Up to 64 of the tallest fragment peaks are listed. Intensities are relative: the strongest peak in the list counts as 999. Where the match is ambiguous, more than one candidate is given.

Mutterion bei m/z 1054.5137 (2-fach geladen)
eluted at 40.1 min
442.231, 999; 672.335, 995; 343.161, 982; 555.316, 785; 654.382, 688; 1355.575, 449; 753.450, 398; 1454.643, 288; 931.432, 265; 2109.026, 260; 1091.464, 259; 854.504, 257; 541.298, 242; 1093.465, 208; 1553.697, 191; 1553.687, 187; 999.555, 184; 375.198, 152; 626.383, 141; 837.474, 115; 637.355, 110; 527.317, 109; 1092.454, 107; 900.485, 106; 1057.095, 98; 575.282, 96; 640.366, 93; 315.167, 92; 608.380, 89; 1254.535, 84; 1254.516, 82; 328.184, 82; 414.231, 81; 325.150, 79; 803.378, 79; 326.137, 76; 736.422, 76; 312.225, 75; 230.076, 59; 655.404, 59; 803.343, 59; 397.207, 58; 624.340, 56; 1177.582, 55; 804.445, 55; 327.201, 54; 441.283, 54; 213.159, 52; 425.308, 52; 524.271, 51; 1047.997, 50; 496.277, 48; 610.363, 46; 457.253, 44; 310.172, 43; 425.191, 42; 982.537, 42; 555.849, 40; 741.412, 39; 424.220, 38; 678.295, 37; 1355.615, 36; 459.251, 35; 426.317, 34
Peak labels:
y3 +EAR	375.198
y5 +AE	575.282
y6 +P	672.335
y7 +M	803.378
y8 +Q	931.432
y9 +C(+57.02)	1091.464
y10 +Y	1254.516
y11 +T	1355.575
y11^2	678.295
y12 +V	1454.643
y13 +V	1553.697
b2 +ND	230.076
b3 +L	343.161
b4 +V	442.231
b5 +I	555.316
b6 +V	654.382
b7 +V	753.450
b8 +T	854.504
b10 +YC(+57.02)	1177.582
b3-H2O	325.150
b3-NH3	326.137
b4-H2O	424.220
b6-NH3	637.355
b7-NH3	736.422
b8-NH3	837.474
b9-H2O	999.555
a3	315.167
a5	527.317
internal-LV	213.159
Peptide candidates:
1. NDLVIVVTYC(+57.02)QMPAEEAR: 0.99
Modifications: carbamidomethylation on C10
Calculated mass: 2107.0078 Da
Error: +2.4 ppm
Cleavages seen: 13 of 17
From protein: Aspartate 1-decarboxylase (panD, B8GYS2)
Residues: 82-99
Protein's organism: Caulobacter vibrioides
Precursor neutral mass: 2107.013 Da
Residues whose order the peaks leave open: N1-D2, A14-E15, E16-R18

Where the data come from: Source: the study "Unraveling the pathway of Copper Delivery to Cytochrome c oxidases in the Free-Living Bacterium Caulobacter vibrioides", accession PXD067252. Organism(s): Caulobacter vibrioides NA1000. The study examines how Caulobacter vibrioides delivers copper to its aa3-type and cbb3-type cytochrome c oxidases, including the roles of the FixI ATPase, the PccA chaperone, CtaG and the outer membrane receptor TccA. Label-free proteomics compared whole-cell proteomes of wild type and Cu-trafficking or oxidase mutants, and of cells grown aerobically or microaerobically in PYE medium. Experimental condition: strain: NA1000; material: whole cells. The proteins underwent trypsin digestion. Spectra were acquired on timsTOF Pro.